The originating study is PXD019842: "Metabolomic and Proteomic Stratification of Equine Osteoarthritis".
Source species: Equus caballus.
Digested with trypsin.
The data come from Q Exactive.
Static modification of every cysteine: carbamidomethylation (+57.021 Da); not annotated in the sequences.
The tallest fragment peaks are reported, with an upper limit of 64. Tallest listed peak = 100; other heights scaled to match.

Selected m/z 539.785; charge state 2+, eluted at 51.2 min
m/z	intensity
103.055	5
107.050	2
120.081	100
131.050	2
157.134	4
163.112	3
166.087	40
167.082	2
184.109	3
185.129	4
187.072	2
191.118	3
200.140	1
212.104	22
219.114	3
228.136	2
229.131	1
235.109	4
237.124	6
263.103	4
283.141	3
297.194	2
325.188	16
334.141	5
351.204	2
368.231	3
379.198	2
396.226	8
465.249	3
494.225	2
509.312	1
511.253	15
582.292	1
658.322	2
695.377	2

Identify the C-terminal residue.
The residue is phenylalanine (F).

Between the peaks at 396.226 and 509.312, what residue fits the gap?
The step is 113.086; leucine or isoleucine (L/I) has residue mass 113.084 and matches it.

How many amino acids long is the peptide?
Length: 10 residues.

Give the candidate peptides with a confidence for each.
* IAPNLADFAF (near certain)

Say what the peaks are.
F immonium 120.081, a2 157.134, y1 166.087, int PN-CO 184.109, b2 185.129, int AD 187.072, int NL-CO 200.140, int PN 212.104, y2-H2O 219.114, int NL 228.136, int DF-CO 235.109, y2 237.124, int DF 263.103, int APN 283.141, int PNL 325.188, int ADF 334.141, a4 368.231, b4-NH3 379.198, b4 396.226, b5 509.312, int PNLAD 511.253, int PNLADF 658.322, b7 695.377

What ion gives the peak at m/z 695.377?
Ion b7 is the peak at m/z 695.377: the first 7 residues (IAPNLAD), charge 1+.

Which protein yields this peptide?
Alpha-1-antiproteinase 2 (P38029), residues 53 to 62 (other genes whose proteins hold it: 14).